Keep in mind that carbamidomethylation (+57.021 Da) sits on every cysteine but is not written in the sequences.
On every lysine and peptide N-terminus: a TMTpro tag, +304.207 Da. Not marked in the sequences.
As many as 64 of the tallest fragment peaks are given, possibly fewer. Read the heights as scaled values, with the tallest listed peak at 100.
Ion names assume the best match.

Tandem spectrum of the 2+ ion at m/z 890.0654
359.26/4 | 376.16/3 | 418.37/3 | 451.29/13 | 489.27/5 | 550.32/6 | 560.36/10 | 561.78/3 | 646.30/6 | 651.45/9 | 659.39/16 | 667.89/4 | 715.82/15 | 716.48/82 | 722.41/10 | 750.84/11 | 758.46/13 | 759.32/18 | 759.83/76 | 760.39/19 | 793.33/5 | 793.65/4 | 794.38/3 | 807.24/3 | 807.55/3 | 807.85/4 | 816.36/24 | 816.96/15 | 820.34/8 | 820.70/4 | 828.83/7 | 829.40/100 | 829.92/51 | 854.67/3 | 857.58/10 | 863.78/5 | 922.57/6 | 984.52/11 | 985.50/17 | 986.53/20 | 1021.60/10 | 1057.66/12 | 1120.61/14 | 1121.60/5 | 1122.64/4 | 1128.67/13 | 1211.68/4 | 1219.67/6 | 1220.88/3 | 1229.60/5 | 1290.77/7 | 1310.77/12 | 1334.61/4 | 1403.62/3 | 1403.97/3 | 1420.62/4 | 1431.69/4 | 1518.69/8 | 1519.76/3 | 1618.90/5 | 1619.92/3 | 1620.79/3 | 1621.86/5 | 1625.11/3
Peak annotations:
* 986.53 = b7
* 659.39 = b4
* 1120.61 = y8
* 451.29 = y1
* 758.46 = b5
* 1128.67 = b9
* 1057.66 = b8
* 1310.77 = b11-H2O
* 857.58 = b6
* 560.36 = b3
* 1021.60 = y7
* 722.41 = y4
* 651.45 = y3
* 1290.77 = y10
* 1219.67 = y9
* 922.57 = y6
* 550.32 = y2
* 489.27 = b2
* 1229.60 = b10
* 1121.60 = y8+i
* 1211.68 = b10-H2O
* 376.16 = b1
* 1403.97 = y11
Proposed peptide: ALAVVVEAATVK
Probability: 0.99
Modified residues: only the fixed ones; Backbone bonds with an ion: 11 of 11; Species: Streptomyces formicae

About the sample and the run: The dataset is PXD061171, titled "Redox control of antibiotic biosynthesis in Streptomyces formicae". The sample originates from Streptomyces formicae. Sample details: material: whole-cell biomass; medium: SFM agar; time: 5 days growth. Proteins were proteolysed with trypsin. Spectra were recorded on Orbitrap Eclipse using CID fragmentation. Fragment tolerance: 0.5 m/z.